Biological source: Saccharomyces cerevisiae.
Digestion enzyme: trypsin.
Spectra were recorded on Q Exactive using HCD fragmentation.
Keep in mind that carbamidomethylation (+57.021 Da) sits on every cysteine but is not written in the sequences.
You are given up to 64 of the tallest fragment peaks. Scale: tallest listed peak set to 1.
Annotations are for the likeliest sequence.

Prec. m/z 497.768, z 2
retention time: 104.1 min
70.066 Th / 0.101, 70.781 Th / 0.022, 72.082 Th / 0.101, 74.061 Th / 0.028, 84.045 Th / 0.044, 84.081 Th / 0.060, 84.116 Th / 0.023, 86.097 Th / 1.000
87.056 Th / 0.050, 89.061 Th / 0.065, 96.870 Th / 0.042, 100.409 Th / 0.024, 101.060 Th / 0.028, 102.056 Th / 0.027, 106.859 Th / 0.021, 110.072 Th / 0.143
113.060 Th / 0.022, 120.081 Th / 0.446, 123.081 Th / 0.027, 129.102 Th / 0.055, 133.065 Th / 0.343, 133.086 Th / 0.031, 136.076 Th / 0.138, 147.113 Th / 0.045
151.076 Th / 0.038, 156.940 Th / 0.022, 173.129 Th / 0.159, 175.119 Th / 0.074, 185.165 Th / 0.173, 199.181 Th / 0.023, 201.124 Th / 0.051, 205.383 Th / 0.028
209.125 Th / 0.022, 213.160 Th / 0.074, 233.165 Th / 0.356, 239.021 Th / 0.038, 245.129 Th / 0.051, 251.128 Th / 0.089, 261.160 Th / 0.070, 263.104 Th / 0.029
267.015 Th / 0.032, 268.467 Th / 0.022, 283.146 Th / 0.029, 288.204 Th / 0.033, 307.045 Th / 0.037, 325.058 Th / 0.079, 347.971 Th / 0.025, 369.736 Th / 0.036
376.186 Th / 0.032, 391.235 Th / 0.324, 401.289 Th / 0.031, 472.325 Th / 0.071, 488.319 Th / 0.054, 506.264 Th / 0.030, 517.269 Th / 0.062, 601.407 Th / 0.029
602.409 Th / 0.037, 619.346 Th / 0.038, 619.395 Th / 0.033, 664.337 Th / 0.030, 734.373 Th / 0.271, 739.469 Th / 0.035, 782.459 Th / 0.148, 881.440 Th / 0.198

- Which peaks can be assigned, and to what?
  70.07	immonium P
84.08	immonium K-NH3
86.10	immonium L/I
120.08	immonium F
129.10	y1-H2O
147.11	y1
233.17	a2
245.13	internal-PF
261.16	b2
263.10	internal-FD
376.19	b3
391.24	y3
506.26	y4
619.35	y5
734.37	y6
881.44	y7

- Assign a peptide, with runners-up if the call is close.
  LFDLDPFK 0.99
Looks chimeric with: VLYFALIR (2+), giving y1 175.12, b2 213.16, y2 288.20, y3 401.29, y4 472.33, y5 619.40, y6 782.46